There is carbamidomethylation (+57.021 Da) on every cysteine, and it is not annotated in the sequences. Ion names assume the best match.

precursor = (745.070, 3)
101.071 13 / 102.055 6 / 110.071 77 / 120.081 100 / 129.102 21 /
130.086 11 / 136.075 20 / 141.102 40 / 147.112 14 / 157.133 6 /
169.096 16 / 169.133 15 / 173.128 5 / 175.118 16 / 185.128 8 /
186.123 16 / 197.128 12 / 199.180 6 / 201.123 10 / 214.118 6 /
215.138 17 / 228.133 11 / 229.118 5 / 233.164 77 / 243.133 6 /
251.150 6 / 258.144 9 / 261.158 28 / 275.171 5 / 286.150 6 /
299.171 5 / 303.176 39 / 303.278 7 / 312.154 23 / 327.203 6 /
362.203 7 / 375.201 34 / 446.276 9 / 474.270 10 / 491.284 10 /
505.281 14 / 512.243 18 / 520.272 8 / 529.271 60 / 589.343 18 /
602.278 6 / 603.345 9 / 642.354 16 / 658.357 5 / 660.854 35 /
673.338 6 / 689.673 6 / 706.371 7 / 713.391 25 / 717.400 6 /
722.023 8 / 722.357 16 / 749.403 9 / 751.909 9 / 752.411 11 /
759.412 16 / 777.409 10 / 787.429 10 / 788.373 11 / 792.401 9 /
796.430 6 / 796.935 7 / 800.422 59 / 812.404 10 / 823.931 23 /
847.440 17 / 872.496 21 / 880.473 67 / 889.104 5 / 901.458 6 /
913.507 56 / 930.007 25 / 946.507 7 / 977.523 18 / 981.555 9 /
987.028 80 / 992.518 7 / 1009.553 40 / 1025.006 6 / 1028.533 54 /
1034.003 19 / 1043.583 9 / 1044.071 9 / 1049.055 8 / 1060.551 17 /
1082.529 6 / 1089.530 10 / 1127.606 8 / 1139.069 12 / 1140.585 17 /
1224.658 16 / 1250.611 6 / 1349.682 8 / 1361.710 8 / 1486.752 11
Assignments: 175.118 y1, 303.176 y2, 529.271 y4, 642.354 y5, 713.391 y6, 800.422 y7, 913.507 y8, 1028.533 y9, 1127.606 y10, 1224.658 y11, 1361.710 y12, 759.412 y13^2, 823.931 y14^2, 880.473 y15^2, 930.007 y16^2, 987.028 y17^2, 658.357 y17^3, 261.158 b2, 375.201 b3, 474.270 b4, 872.496 b7, 1009.553 b8, 505.281 b8^2, 603.345 b10^2, 660.854 b11^2, 717.400 b12^2, 796.430 b14^2, 286.150 y2-17, 512.243 y4-17, 751.909 b13-18^2, 787.429 b14-18^2, 233.164 a2, 446.276 a4, 981.555 a8, 157.133 int(AI-28), 169.133 int(PV-28), 173.128 int(IS-28), 185.128 int(AI), 186.123 int(NV-28), 197.128 int(PV), 201.123 int(IS), 214.118 int(NV), 215.138 int(IE-28), 228.133 int(LN), 229.118 int(DI), 243.133 int(IE), 312.154 int(PVD), 327.203 int(LNV), 101.071 immonium Q, 102.055 immonium E, 110.071 immonium H, 120.081 immonium F, 752.411 b13-18^2 isotope, 796.935 b14^2 isotope
Peptide matches:
  FLNVIERHPVDISAIPEQR	99%
Modified residues: none; Matched intensity: 72%; Cleavages seen: 16 of 18; Protein: Lysine-specific demethylase 4B (KDM4B, O94953); Position in protein: 829-847

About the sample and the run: The specimen is from Homo sapiens. The sample: strain: HEK293; material: cells; extract: total proteome; method: SILAC labelling; fraction: 08. The protease here was trypsin. Which fragmentation method? HCD.